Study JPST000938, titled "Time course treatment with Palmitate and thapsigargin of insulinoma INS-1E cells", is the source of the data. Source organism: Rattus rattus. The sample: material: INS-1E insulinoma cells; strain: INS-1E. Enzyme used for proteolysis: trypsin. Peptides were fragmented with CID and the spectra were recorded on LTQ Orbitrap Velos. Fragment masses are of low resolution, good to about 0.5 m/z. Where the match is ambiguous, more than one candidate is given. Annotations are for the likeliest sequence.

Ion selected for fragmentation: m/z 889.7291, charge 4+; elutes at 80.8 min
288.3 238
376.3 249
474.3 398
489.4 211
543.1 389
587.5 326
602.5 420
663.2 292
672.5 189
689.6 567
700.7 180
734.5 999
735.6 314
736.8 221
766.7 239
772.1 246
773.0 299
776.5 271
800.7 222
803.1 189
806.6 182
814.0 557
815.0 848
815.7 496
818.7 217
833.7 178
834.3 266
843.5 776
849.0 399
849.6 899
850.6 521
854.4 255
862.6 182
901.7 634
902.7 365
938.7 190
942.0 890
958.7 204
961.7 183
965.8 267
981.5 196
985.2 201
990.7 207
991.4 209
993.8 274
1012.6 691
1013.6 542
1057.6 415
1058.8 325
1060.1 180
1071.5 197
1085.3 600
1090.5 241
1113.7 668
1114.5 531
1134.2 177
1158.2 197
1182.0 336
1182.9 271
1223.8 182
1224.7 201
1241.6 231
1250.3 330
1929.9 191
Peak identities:
y6	734.5
y7	849.6
b20³⁺	942.0
y14²⁺	843.5
y8	1012.6
y9	1113.7
b6	901.7
b4	689.6
b10²⁺	814.0
y8 iso1	1013.6
y9 iso1	1114.5
y7 iso1	850.6
b3	602.5
b8	1057.6
b18³⁺	849.0
y4	474.3
b6 iso1	902.7
y17²⁺	1182.0
y18²⁺	1250.3
y5	587.5
b8 iso1	1058.8
y6 iso1	735.6
b13²⁺	993.8
y16²⁺	965.8
b1	376.3
b24³⁺	1090.5
y2	288.3
y10	1241.6
b2	489.4
b21³⁺	990.7
b7	958.7
y10-NH3	1224.7
b16²⁺	1158.2
y16	1929.9
b4-NH3	672.5
b11²⁺	862.6
b14³⁺	700.7
Possible sequences:
1. [+304.2054]-ALLSPDGVHK[+304.2054]PFDLSEQTYDFLGEIR, 0.99
Mods: an iTRAQ 8-plex tag on the N-terminus and an iTRAQ 8-plex tag on K10; Chemical formula: C148[13C]14H251N39[15N]2O48; Theoretical neutral mass: 3554.8871 Da; Bond coverage: 21 of 25; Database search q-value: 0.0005